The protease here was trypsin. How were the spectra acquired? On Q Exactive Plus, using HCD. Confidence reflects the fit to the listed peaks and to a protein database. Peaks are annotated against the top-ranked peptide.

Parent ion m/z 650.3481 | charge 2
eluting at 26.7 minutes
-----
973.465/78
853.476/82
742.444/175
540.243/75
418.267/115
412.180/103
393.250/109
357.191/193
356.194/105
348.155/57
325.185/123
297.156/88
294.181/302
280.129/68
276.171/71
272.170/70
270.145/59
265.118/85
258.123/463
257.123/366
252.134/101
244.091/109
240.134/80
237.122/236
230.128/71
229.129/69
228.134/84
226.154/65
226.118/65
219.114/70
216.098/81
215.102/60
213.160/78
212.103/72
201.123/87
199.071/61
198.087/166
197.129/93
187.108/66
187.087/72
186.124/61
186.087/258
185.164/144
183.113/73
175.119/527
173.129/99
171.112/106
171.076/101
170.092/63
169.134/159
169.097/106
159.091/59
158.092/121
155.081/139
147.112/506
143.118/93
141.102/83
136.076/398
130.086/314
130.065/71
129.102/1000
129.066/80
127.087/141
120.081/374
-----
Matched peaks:
- 147.112: y1 +K
- 418.267: y4 +TGL
- 742.444: y7 +PVQ
- 216.098: b2 +QS
- 129.102: y1-H2O
- 130.086: y1-NH3
- 853.476: y8-NH3
- 198.087: b2-H2O
- 199.071: b2-NH3
- 297.156: b3-H2O
- 412.180: b4-H2O
- 540.243: b5-H2O
Candidates: {"QSVDQPVQTGLK": "good, 90%"}
Modified residues: none
Formula: C55H94N16O20
Matched intensity: 29%
Bonds covered: 4 of 11
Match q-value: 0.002